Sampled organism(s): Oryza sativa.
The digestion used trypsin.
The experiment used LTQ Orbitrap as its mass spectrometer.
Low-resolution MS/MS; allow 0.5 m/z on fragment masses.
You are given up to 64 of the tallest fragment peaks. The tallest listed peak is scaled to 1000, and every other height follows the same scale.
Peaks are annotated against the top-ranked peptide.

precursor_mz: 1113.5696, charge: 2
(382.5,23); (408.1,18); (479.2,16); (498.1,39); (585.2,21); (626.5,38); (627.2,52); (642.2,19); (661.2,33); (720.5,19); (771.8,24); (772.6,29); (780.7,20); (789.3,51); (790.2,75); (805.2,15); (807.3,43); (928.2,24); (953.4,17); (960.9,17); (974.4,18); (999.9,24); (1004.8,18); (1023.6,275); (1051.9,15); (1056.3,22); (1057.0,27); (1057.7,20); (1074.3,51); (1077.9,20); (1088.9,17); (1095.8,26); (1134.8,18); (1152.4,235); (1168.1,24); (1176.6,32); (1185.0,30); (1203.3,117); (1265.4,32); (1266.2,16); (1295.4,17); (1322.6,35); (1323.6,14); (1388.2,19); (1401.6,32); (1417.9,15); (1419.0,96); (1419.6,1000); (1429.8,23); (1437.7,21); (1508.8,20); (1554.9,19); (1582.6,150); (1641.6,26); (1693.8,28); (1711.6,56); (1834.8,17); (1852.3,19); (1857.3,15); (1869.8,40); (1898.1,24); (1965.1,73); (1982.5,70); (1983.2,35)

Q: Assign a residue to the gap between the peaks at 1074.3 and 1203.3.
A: Gap: 129.0 | Match: glutamate (E) | Residue mass: 129.0

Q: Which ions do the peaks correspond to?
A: 498.1 [b5-NH3]; 585.2 [y5]; 627.2 [b6-NH3]; 789.3 [b7-H2O]; 790.2 [b7-NH3]; 807.3 [b7]; 1023.6 [y9]; 1056.3 [b10-H2O]; 1074.3 [b10]; 1152.4 [y10]; 1203.3 [b11]; 1265.4 [y11]; 1322.6 [y12]; 1323.6 [y12 isotope]; 1401.6 [y13-H2O]; 1419.6 [y13]; 1582.6 [y14]; 1641.6 [b15]; 1693.8 [y15-H2O]; 1711.6 [y15]; 1869.8 [b17]

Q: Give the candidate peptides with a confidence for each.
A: QSIADEYPGLEPLLDDLLPK
Match confidence: almost certain, 99%
Runners-up: n/a

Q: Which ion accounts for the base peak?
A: Peak at m/z 1419.6, assigned y13: the last 13 residues (PGLEPLLDDLLPK), charge 1+.

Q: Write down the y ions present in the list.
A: y5, y9, y10, y11, y12, y13, y14 and y15.

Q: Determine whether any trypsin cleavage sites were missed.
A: No, none.

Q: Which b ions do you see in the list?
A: b7, b10, b11, b15 and b17.